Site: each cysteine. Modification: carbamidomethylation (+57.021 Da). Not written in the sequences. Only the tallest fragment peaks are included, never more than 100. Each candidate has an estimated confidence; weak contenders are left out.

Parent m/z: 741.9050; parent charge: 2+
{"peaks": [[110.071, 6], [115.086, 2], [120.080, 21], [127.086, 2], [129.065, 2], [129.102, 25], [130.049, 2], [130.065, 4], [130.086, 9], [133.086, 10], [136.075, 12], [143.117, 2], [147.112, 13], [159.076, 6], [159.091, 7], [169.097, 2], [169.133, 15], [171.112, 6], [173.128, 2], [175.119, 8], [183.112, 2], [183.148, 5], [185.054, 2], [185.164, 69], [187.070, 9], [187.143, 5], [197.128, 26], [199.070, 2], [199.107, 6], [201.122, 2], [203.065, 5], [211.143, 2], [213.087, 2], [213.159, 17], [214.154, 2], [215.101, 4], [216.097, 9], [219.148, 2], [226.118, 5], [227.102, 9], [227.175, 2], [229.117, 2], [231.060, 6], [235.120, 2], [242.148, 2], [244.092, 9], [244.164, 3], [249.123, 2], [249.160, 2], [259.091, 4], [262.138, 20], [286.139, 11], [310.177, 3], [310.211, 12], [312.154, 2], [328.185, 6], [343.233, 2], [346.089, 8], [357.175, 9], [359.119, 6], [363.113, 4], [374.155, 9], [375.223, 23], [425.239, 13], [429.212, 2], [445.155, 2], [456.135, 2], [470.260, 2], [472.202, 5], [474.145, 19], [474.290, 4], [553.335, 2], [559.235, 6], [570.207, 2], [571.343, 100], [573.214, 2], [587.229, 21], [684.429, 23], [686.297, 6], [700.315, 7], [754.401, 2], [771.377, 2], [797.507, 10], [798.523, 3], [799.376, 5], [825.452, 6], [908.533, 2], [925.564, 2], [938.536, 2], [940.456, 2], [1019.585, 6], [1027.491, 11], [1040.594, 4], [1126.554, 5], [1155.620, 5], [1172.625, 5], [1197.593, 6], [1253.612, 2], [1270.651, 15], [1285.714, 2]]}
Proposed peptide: LVDDDQIIPVIDK
Assignment confidence: high, 99%
Close rivals: n/a
Precursor error: -1.5 ppm; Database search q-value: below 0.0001; Taxon: Mytilus edulis; Measured neutral mass: 1481.795 Da
Annotation:
  129.102 y(1)-H2O
  130.086 y(1)-NH3
  147.112 y(1)
  169.133 int PV-CO
  183.148 int IP-CO
  185.164 a(2)
  197.128 int PV
  201.122 int ID-CO
  203.065 int DD-CO
  211.143 int IP
  213.159 b(2)
  214.154 int QI-CO
  215.101 int VD
  216.097 int DQ-CO
  227.175 int II
  229.117 int ID
  231.060 int DD
  242.148 int QI
  244.092 int DQ
  262.138 y(2)
  310.177 b(3)-H2O
  310.211 int IPV
  328.185 b(3)
  346.089 int DDD
  357.175 int DQI
  359.119 int DDQ
  375.223 y(3)
  425.239 int PVID
  445.155 int VDDD
  470.260 int DQII
  472.202 int DDQI
  474.145 int DDDQ
  474.290 y(4)
  553.335 y(5)-H2O
  571.343 y(5)
  684.429 y(6)
  686.297 b(6)
  797.507 y(7)
  799.376 b(7)
  908.533 y(8)-NH3
  925.564 y(8)
  1040.594 y(9)
  1155.620 y(10)
  1253.612 y(11)-NH3
  1270.651 y(11)

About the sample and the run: Source species: Mytilus edulis. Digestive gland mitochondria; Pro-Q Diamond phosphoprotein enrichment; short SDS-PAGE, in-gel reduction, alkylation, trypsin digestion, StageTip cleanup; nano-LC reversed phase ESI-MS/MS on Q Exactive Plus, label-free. Conditions of this sample: material: digestive gland mitochondria; extract: phosphoprotein enrichment; treatment: normoxic control. The digesting enzyme was trypsin.